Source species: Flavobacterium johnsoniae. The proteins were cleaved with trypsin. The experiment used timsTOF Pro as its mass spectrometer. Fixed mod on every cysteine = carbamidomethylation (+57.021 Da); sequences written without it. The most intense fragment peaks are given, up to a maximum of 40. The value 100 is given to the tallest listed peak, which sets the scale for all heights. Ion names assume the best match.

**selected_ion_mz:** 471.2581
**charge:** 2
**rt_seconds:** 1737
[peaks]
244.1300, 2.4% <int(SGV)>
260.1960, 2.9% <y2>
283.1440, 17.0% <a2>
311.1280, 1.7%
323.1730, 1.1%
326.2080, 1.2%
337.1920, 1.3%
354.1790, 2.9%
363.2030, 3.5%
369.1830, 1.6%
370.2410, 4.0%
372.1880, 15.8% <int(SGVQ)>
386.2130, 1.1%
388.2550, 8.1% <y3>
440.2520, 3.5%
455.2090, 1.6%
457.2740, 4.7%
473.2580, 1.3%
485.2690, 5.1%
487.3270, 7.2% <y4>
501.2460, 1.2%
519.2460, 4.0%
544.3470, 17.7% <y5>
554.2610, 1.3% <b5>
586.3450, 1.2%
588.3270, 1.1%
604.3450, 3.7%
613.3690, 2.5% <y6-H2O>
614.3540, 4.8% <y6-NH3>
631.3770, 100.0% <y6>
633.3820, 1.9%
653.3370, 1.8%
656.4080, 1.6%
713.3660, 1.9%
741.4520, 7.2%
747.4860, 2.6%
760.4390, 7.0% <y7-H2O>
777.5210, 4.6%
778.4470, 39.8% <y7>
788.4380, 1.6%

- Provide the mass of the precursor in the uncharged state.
  940.502 Da. Working: subtract the proton mass 1.00728 from the m/z, then multiply by 2.

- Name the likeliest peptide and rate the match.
  1. YFSGVQLK 99%

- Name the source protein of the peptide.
  Outer membrane cobalamin receptor protein (SAMN05444388_10111, A0A1M5FM86), residues 89 to 96 (not unique: other genes encoding it, 1).